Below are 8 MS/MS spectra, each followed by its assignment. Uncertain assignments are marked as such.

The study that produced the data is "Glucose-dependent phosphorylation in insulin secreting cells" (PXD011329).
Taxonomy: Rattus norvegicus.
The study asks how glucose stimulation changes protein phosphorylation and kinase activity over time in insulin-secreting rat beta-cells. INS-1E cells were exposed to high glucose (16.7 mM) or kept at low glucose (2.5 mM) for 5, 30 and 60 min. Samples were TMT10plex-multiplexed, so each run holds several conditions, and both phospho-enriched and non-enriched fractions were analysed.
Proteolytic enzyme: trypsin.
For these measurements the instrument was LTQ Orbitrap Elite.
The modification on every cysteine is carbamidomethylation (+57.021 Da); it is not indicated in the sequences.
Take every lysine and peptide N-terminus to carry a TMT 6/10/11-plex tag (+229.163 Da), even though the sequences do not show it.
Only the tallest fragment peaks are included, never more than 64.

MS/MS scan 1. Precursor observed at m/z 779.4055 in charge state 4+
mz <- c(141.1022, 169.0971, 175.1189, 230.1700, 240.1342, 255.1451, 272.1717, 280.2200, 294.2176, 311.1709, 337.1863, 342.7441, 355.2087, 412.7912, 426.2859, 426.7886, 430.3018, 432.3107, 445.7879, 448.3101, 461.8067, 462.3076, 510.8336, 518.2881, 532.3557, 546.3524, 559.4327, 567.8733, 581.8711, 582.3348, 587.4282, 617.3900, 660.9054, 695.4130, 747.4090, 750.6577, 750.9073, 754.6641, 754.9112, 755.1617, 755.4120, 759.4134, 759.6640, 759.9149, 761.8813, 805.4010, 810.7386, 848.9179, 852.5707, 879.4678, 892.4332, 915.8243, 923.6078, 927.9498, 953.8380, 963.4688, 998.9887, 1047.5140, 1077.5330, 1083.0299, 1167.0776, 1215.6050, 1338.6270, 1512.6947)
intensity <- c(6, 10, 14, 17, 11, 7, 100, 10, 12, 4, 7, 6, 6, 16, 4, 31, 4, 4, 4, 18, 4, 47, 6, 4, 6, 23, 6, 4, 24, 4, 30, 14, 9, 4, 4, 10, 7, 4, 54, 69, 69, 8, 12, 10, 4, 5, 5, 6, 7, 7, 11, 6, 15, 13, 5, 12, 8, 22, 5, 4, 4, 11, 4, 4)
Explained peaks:
| m/z | ion |
|---|---|
| 141.1022 | internal PA-CO |
| 169.0971 | internal PA |
| 175.1189 | y1+ |
| 230.1700 | tag ion |
| 240.1342 | internal PAA |
| 255.1451 | y2-NH3+ |
| 272.1717 | y2+ |
| 294.2176 | b1++ |
| 311.1709 | internal AAPA |
| 337.1863 | internal PPAA |
| 342.7441 | b2++ |
| 355.2087 | y3-H3PO4+ |
| 426.7886 | b4++ |
| 462.3076 | b5++ |
| 510.8336 | b6++ |
| 518.2881 | y9-H3PO4++ |
| 546.3524 | b7++ |
| 559.4327 | a1+ |
| 581.8711 | b8++ |
| 582.3348 | y5-H3PO4+ |
| 587.4282 | b1+ |
| 617.3900 | b9++ |
| 660.9054 | b10++ |
| 695.4130 | b11-H2O++ |
| 754.9112 | precursor-H3PO4++++ |
| 755.1617 | precursor-H3PO4++++ isotope |
| 755.4120 | precursor-H3PO4++++ 2nd isotope |
| 761.8813 | y14-H3PO4++ |
| 805.4010 | y15-H3PO4++ |
| 848.9179 | y16-H3PO4++ |
| 852.5707 | b4+ |
| 879.4678 | y8-H3PO4+ |
| 892.4332 | y17-H3PO4++ |
| 923.6078 | b5+ |
| 927.9498 | y18-H3PO4++ |
| 963.4688 | y19-H3PO4++ |
| 998.9887 | y20-H3PO4++ |
| 1047.5140 | y21-H3PO4++ |
| 1083.0299 | y22-H3PO4++ |
| 1167.0776 | y24-H3PO4++ |
| 1215.6050 | y25-H3PO4++ |
Putative peptide: KPPAAPAAASSSSSPSERPAEQVT[Phospho]PR
Conf.: 0.99
Close rivals: none close
Share of listed intensity explained: 82%; Cleavages seen: 11 of 25; Protein match: Centromere protein U (Cenpu, Q4V8G7); Position in protein: 153-178; Neutral mass: 3113.593 Da; Order taken from the database: P3-A4, S11-T24

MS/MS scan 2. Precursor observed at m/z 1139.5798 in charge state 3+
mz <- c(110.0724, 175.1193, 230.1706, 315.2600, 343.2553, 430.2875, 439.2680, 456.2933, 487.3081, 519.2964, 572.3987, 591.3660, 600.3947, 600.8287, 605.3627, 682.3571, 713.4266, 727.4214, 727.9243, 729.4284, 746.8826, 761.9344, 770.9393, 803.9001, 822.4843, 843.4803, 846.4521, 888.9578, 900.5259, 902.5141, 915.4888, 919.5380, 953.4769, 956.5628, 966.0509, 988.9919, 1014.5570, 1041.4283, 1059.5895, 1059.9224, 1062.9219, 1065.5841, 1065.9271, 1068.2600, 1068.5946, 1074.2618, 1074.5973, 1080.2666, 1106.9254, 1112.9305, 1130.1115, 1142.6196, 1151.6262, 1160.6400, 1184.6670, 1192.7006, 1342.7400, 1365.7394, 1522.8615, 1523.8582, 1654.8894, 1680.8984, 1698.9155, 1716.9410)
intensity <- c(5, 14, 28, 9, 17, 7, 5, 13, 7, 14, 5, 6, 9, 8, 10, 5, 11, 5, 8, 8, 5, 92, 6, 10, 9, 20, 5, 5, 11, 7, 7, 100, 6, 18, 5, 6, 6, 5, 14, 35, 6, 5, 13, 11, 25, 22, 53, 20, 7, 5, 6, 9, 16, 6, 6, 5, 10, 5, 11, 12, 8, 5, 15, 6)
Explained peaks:
| m/z | ion |
|---|---|
| 175.1193 | y1+ |
| 230.1706 | tag ion |
| 315.2600 | a1+ |
| 343.2553 | b1+ |
| 430.2875 | b2+ |
| 439.2680 | y4-NH3+ |
| 456.2933 | y4+ |
| 487.3081 | b3+ |
| 572.3987 | a4+ |
| 600.3947 | b4+ |
| 605.3627 | b9++ |
| 727.4214 | b11++ |
| 761.9344 | b12-H3PO4++ |
| 822.4843 | y8+ |
| 843.4803 | b6+ |
| 902.5141 | y9-NH3+ |
| 919.5380 | y9+ |
| 956.5628 | b7+ |
| 966.0509 | b16-H3PO4++ |
| 1106.9254 | precursor-H3PO4+++ |
| 1192.7006 | b9-NH3+ |
| 1522.8615 | b12-H3PO4+ |
| 1523.8582 | b12-H3PO4+ isotope |
| 1698.9155 | y17-H3PO4+ |
Putative peptide: LSGINEIPRPFS[Phospho]PPITSNTS[Phospho]PPPTAPLAR
Conf.: 0.80
Close rivals: LSGINEIPRPFS[Phospho]PPITS[Phospho]NTSPPPTAPLAR (confidence 0.10)
The fragments leave the site open.
Neutral mass: 3415.718 Da

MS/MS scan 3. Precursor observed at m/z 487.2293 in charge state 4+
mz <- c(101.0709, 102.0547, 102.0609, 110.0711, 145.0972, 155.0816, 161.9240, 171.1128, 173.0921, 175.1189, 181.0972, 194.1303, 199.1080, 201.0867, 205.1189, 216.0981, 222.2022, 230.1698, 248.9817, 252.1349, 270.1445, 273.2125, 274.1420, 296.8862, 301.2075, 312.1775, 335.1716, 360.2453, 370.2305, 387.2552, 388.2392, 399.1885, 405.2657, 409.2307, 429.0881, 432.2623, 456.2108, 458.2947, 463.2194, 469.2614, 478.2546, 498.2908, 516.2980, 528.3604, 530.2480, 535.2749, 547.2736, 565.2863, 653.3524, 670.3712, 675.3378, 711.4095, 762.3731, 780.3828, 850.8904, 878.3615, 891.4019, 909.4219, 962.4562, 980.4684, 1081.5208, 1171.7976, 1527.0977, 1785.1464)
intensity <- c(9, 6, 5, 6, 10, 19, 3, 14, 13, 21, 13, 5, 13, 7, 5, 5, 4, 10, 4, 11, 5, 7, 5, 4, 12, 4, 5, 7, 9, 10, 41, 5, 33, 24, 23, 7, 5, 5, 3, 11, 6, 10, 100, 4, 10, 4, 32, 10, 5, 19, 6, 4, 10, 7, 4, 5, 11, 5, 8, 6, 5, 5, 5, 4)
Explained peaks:
| m/z | ion |
|---|---|
| 101.0709 | imm. Q |
| 102.0547 | imm. E |
| 110.0711 | imm. H |
| 145.0972 | internal TA-CO |
| 155.0816 | internal PG |
| 171.1128 | internal PT-CO |
| 173.0921 | internal TA |
| 175.1189 | y1+ |
| 181.0972 | internal PT-H2O |
| 199.1080 | internal PT |
| 201.0867 | internal AE |
| 205.1189 | y3++ |
| 216.0981 | internal SQ |
| 230.1698 | tag ion |
| 252.1349 | internal PGP |
| 270.1445 | internal PTA |
| 273.2125 | a1+ |
| 301.2075 | b1+ |
| 312.1775 | y2+ |
| 360.2453 | a2+ |
| 370.2305 | b2-H2O+ |
| 388.2392 | b2+ |
| 399.1885 | internal PTAE |
| 409.2307 | y3+ |
| 478.2546 | y4-H3PO4+ |
| 498.2908 | b3-H2O+ |
| 516.2980 | b3+ |
| 565.2863 | y5-H3PO4+ |
| 670.3712 | b5+ |
| 909.4219 | y8-H3PO4+ |
Putative peptide: ASQPGPTAESQSS[Phospho]PHR
Conf.: 0.95
Close rivals: none close
Share of listed intensity explained: 62%; Cleavages seen: 7 of 15; Protein match: Erythrocyte membrane protein band 4.1-like 2 (Epb41l2, A0A0G2K162); Position in protein: 46-61; Neutral mass: 1944.888 Da; Order taken from the database: P4-G5, P6-S13

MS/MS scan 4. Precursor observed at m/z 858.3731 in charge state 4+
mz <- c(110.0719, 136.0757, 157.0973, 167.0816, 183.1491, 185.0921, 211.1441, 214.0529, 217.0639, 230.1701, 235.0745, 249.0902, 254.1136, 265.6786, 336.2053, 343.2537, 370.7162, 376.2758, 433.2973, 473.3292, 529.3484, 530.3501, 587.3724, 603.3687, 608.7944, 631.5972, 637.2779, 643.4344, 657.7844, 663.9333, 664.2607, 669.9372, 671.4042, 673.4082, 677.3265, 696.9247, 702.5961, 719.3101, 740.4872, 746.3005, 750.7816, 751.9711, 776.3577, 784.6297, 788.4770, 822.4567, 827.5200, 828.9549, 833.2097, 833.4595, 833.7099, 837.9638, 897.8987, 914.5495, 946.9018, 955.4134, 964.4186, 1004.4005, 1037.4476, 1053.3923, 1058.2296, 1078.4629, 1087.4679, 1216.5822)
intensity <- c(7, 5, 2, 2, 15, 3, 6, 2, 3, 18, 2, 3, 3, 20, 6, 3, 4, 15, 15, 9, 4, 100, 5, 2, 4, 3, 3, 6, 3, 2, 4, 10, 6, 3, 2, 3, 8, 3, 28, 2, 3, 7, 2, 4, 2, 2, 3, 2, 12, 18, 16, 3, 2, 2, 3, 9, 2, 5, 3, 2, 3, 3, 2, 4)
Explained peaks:
| m/z | ion |
|---|---|
| 110.0719 | imm. H |
| 136.0757 | imm. Y |
| 157.0973 | internal SP-CO |
| 167.0816 | internal SP-H2O |
| 183.1491 | internal PL-CO |
| 185.0921 | internal SP |
| 211.1441 | internal PL |
| 217.0639 | internal M[Oxidation]S-H2O |
| 230.1701 | tag ion |
| 235.0745 | internal M[Oxidation]S |
| 249.0902 | internal TM[Oxidation] |
| 265.6786 | y3++ |
| 336.2053 | b4++ |
| 370.7162 | b5-H3PO4++ |
| 376.2758 | y1+ |
| 433.2973 | y2+ |
| 530.3501 | y3+ |
| 608.7944 | b9-H3PO4++ |
| 643.4344 | y4+ |
| 657.7844 | b9++ |
| 671.4042 | b4+ |
| 677.3265 | b10-H3PO4++ |
| 702.5961 | b15+++ |
| 740.4872 | y5+ |
| 827.5200 | y6+ |
| 914.5495 | y7+ |
| 1004.4005 | b15-H3PO4++ |
| 1053.3923 | b15++ |
| 1216.5822 | b9-H3PO4+ |
Putative peptide: GRLDS[Phospho]TEMDHS[Phospho]ENEDYTM[Oxidation]SSPLPGK
Conf.: 0.90
Close rivals: none close
Share of listed intensity explained: 65%; Cleavages seen: 10 of 24; Protein match: Sister chromatid cohesion protein PDS5 homolog B (Pds5b, Q6TRW4); Position in protein: 1172-1196; Neutral mass: 3429.463 Da; Order taken from the database: G1-D4, S5-D9, H10-D15, Y16-M18

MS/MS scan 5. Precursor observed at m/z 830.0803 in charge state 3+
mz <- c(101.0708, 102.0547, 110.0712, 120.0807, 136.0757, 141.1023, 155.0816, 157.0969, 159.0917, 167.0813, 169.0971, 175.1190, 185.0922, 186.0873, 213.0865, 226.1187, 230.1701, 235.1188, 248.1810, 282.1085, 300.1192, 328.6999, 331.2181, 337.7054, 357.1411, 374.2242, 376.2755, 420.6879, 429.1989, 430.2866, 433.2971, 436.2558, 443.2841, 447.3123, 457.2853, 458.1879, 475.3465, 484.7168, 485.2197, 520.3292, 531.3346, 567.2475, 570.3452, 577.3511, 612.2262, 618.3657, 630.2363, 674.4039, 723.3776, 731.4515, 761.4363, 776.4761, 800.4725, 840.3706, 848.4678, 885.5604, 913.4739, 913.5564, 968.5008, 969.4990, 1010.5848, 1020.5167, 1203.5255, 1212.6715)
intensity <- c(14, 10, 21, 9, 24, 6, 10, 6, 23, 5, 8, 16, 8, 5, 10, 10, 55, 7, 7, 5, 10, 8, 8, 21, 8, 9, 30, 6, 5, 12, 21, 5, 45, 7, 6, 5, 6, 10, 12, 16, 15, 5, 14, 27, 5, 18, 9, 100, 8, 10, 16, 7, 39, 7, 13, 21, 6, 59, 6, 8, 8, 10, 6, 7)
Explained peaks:
| m/z | ion |
|---|---|
| 155.0816 | internal PG |
| 157.0969 | internal PS-CO |
| 167.0813 | internal PS-H2O |
| 185.0922 | internal PS |
| 230.1701 | tag ion |
| 282.1085 | internal PSD-H2O |
| 300.1192 | internal PSD |
| 328.6999 | y5-H2O++ |
| 331.2181 | b1+ |
| 337.7054 | y5++ |
| 357.1411 | internal PSDG |
| 376.2755 | y1+ |
| 430.2866 | b2+ |
| 433.2971 | y2+ |
| 458.1879 | internal PSDGT |
| 520.3292 | y3+ |
| 531.3346 | b3+ |
| 577.3511 | y4+ |
| 618.3657 | b4+ |
| 674.4039 | y5+ |
| 731.4515 | b5+ |
| 761.4363 | y6+ |
| 800.4725 | b6-H3PO4+ |
| 848.4678 | y7+ |
| 913.5564 | b7-H3PO4+ |
| 1020.5167 | y9+ |
| 1212.6715 | b10-H3PO4+ |
Putative peptide: TVTSLS[Phospho]LPSDGTGDSSPGSGK
Conf.: 0.98
Close rivals: none close
Share of listed intensity explained: 58%; Cleavages seen: 13 of 20; Protein match: GPRIN family member 3 (Gprin3, A0ABK0LZG4); Position in protein: 639-659; Neutral mass: 2487.219 Da; Order taken from the database: S6-T12, G13-D14

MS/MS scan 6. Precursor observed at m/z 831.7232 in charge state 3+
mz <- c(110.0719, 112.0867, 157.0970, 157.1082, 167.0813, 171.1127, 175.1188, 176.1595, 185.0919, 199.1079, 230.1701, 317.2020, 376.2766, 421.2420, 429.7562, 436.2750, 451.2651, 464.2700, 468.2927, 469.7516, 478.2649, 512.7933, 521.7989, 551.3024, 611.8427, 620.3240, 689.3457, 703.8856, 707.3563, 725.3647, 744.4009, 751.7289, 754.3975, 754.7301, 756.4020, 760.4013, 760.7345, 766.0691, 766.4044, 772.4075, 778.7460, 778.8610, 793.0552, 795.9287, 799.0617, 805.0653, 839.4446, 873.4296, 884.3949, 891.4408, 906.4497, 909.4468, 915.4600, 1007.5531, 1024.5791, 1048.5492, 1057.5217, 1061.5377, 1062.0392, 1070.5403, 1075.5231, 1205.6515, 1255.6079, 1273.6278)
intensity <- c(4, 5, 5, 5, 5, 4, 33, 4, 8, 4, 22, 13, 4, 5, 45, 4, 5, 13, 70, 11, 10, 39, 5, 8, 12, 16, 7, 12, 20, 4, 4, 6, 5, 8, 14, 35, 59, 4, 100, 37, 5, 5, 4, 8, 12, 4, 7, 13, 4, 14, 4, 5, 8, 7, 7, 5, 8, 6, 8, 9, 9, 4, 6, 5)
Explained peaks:
| m/z | ion |
|---|---|
| 110.0719 | imm. H |
| 112.0867 | imm. R-NH3 |
| 157.0970 | internal SP-CO |
| 157.1082 | y1-H2O+ |
| 167.0813 | internal SP-H2O |
| 171.1127 | internal PT-CO |
| 175.1188 | y1+ |
| 185.0919 | internal SP |
| 199.1079 | internal PT |
| 230.1701 | tag ion |
| 317.2020 | b1+ |
| 421.2420 | y7-NH3++ |
| 429.7562 | y7++ |
| 436.2750 | a2+ |
| 451.2651 | y4-NH3+ |
| 464.2700 | b2+ |
| 468.2927 | y4+ |
| 512.7933 | y9-H3PO4++ |
| 551.3024 | b3+ |
| 611.8427 | y11-H3PO4++ |
| 620.3240 | b4-H3PO4+ |
| 703.8856 | y13-H3PO4++ |
| 707.3563 | b5-H3PO4+ |
| 795.9287 | y15-H3PO4++ |
| 799.0617 | precursor-H3PO4+++ |
| 839.4446 | y16-H3PO4++ |
| 891.4408 | b7-H3PO4+ |
| 1024.5791 | y9-H3PO4+ |
| 1075.5231 | b9-H3PO4+ |
| 1273.6278 | b11-H3PO4+ |
Putative peptide: SFSS[Phospho]SPSPSPTPS[Phospho]PHRPPVR
Conf.: 0.55
Close rivals: SFSSSPS[Phospho]PSPTPS[Phospho]PHRPPVR (confidence 0.20); SFSSS[Phospho]PSPSPTPS[Phospho]PHRPPVR (confidence 0.10); SFSSSPSPS[Phospho]PTPS[Phospho]PHRPPVR (confidence 0.10)
The fragments leave the site open.
Neutral mass: 2492.148 Da

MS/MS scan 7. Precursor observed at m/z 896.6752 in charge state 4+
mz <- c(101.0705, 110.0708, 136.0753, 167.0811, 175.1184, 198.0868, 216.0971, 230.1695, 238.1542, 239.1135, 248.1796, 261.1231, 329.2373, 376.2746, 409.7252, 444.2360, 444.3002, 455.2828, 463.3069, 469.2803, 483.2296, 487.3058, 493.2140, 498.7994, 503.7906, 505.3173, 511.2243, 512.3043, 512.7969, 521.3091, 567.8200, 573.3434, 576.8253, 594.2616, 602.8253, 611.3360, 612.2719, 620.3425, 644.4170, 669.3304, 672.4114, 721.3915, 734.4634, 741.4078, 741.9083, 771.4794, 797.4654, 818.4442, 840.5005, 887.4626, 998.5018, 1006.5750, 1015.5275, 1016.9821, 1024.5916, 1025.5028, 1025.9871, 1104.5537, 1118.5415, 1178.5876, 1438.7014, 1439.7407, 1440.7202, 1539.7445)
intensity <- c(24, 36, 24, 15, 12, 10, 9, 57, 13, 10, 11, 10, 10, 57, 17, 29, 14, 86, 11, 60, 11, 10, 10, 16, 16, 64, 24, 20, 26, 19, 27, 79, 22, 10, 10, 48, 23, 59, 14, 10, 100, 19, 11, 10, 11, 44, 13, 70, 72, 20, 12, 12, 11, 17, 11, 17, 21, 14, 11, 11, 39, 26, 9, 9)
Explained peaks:
| m/z | ion |
|---|---|
| 101.0705 | imm. Q |
| 110.0708 | imm. H |
| 136.0753 | imm. Y |
| 198.0868 | internal SQ-H2O |
| 216.0971 | internal SQ |
| 230.1695 | tag ion |
| 239.1135 | internal HT |
| 261.1231 | internal PY |
| 376.2746 | y1+ |
| 409.7252 | y5++ |
| 444.2360 | y6-H3PO4++ |
| 444.3002 | b2+ |
| 487.3058 | y2-H2O+ |
| 505.3173 | y2+ |
| 573.3434 | b3+ |
| 620.3425 | y3+ |
| 644.4170 | a4+ |
| 672.4114 | b4+ |
| 721.3915 | y4+ |
| 771.4794 | b5+ |
| 818.4442 | y5+ |
| 840.5005 | b6-H3PO4+ |
| 887.4626 | y6-H3PO4+ |
| 1015.5275 | y7-H3PO4+ |
| 1024.5916 | b8-H3PO4+ |
| 1104.5537 | b8-H2O+ |
| 1118.5415 | y19-H3PO4++ |
| 1178.5876 | y8-H3PO4+ |
| 1438.7014 | y10-H3PO4+ |
| 1539.7445 | y11-H3PO4+ |
Putative peptide: TLEVVS[Phospho]PSQSVTGSAGHTPYYQS[Phospho]PTDEK
Conf.: 0.99
Close rivals: none close
Share of listed intensity explained: 59%; Cleavages seen: 9 of 27; Protein match: Microtubule-associated protein 1B (Map1b, P15205); Position in protein: 1310-1337; Neutral mass: 3582.672 Da; Order taken from the database: T1-L2, S6-S23

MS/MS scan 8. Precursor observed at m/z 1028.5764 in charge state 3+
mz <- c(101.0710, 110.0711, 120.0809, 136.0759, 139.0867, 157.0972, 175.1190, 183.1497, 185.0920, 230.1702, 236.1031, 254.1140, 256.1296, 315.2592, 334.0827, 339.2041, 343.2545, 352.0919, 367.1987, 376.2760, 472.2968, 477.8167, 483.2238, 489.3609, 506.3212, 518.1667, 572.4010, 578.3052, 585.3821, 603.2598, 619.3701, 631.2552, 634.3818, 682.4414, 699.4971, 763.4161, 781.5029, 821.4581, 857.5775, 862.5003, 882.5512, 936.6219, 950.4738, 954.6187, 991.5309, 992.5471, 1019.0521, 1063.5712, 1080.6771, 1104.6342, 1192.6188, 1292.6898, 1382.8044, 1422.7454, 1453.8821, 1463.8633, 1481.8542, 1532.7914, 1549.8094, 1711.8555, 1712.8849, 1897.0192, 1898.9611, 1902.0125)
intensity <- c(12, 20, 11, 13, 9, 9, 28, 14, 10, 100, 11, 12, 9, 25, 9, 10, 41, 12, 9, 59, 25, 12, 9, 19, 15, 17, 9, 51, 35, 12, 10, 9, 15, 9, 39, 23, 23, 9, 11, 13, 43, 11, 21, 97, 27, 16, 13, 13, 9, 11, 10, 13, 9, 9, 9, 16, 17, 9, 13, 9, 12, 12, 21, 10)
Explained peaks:
| m/z | ion |
|---|---|
| 101.0710 | imm. Q |
| 230.1702 | tag ion |
| 256.1296 | internal PGT |
| 315.2592 | a1+ |
| 334.0827 | internal PSS[Phospho]-H2O |
| 343.2545 | b1+ |
| 352.0919 | internal PSS[Phospho] |
| 376.2760 | y1+ |
| 472.2968 | b2+ |
| 477.8167 | y7++ |
| 489.3609 | y2+ |
| 585.3821 | b3+ |
| 682.4414 | b4+ |
| 699.4971 | y4+ |
| 781.5029 | b5+ |
| 882.5512 | b6+ |
| 954.6187 | y7+ |
| 1481.8542 | b12+ |
Putative peptide: IEIPVTPTSQSVPSS[Phospho]PSIPGTPILK
Conf.: 0.50
Close rivals: IEIPVTPTSQSVPSSPS[Phospho]IPGTPILK (confidence 0.20); IEIPVTPTSQSVPS[Phospho]SPSIPGTPILK (confidence 0.10); IEIPVTPTS[Phospho]QSVPSSPSIPGTPILK (confidence 0.05)
The fragments leave the site open.
Protein match: mRNA (2'-O-methyladenosine-N(6)-)-methyltransferase (Pcif1, A6JXC6); Position in protein: 130-154; Neutral mass: 3082.707 Da